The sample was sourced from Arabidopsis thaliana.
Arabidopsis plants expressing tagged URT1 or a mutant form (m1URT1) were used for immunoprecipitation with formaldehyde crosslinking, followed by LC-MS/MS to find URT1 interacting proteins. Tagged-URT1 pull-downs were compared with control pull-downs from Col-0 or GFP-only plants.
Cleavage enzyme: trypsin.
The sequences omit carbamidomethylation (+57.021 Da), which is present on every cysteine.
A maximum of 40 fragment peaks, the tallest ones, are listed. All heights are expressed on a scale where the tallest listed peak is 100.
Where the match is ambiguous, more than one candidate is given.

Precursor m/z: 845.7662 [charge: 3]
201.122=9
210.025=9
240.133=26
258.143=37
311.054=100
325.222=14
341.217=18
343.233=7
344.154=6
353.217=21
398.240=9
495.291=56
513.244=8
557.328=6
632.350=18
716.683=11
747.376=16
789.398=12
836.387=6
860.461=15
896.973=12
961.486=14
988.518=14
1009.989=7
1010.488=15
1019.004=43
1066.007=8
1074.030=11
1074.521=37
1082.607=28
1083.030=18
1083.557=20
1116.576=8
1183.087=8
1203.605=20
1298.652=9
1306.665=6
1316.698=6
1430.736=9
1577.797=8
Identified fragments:
LS internal 201.122
b3-H2O 240.133
b3 258.143
y3 341.217
SQQ internal 344.154
b4-H2O 353.217
y4 398.240
y5 495.291
y6 632.350
y7 747.376
y14++ 789.398
y8 860.461
y16++ 896.973
y17++ 961.486
y9 988.518
y18-H2O++ 1009.989
y18-NH3++ 1010.488
y18++ 1019.004
y19-H2O++ 1074.030
y19-NH3++ 1074.521
y19++ 1083.030
y10 1116.576
y21++ 1183.087
y11 1203.605
y12 1316.698
y13 1430.736
y14 1577.797
Leading candidate: GLSIQN[Deamidated]ESKFNLSQQIDHPGPPK - secure, 98%
PTMs: deamidation on N6 | Chemical formula: C111H175N31O37 | Theoretical neutral mass: 2534.2765 Da | Error: +0.1 ppm | Share of listed intensity explained: 67% | Cleavages seen: 18 of 22 | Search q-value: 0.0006 | Measured neutral mass: 2534.277 Da | Residues the ladder does not order: G1-L2, S8-K9, P21-K23